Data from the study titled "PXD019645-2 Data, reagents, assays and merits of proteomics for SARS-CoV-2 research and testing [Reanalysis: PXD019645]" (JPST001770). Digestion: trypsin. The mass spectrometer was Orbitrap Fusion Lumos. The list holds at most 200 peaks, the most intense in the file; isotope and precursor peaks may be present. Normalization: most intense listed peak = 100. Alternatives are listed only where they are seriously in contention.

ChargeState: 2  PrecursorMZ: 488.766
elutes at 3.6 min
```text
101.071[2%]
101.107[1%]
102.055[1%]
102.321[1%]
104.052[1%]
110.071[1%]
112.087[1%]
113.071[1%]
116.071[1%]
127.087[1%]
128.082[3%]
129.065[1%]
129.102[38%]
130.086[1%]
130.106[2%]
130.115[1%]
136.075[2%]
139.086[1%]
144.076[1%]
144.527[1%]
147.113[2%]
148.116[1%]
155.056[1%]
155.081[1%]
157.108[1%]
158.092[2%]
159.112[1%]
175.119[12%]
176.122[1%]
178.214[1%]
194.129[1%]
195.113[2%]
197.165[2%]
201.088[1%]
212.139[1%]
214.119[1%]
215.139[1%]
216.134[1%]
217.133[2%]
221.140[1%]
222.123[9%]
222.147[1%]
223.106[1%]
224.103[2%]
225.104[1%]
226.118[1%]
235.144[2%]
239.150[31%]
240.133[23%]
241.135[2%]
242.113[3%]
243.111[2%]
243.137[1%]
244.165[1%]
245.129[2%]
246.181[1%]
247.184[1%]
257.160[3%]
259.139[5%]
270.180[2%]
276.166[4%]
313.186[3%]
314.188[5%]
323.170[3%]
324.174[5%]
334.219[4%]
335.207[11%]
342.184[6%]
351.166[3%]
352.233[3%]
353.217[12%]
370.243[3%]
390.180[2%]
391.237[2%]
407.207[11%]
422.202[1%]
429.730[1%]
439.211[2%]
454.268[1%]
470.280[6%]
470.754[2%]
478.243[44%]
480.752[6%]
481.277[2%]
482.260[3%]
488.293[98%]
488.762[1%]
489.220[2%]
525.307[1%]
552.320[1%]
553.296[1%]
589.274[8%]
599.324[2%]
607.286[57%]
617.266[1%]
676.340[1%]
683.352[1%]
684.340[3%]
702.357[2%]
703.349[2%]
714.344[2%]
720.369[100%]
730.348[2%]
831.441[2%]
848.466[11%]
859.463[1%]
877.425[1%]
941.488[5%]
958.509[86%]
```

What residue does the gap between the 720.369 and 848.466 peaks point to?
The spacing comes out at 128.097. That corresponds to lysine (K), residue mass 128.095.

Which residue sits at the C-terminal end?
R, arginine.

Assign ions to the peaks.
y1 +R (175.12), y2 +T (276.17), y3 +M (407.21), y4 +A (478.24), y5 +E (607.29), y6 +L (720.37), y7 +K (848.47), b2 +QK (257.16), b3 +L (370.24), y1-18 (157.11), y1-17 (158.09), y2-17 (259.14), y3-17 (390.18), y5-18 (589.27), y6-18 (702.36), y6-17 (703.35), y7-17 (831.44), b2-18 (239.15), b2-17 (240.13), b3-18 (352.23), b3-17 (353.22), b4-18 (481.28), b4-17 (482.26), b5-17 (553.30), b6-18 (683.35), b6-17 (684.34), b6-18(2+) (342.18), a1 (101.07), precursor(2+) (488.76), EA internal (201.09), Imm-K (101.11), Imm-E (102.06), Imm-M (104.05), Imm-R-17 (112.09), y1 isotope (176.12), b2-17 isotope (241.14)

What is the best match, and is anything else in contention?
QKLEAMTR [confident, 99%]

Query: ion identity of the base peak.
mz=720.369; ion=y6; description=the last 6 residues (LEAMTR), charge 1+

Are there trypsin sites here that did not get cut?
The sequence shows 1: after K2.

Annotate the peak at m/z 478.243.
m/z 478.243 corresponds to y4, i.e. the last 4 residues (AMTR), charge 1+.

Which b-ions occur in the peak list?
b2 and b3.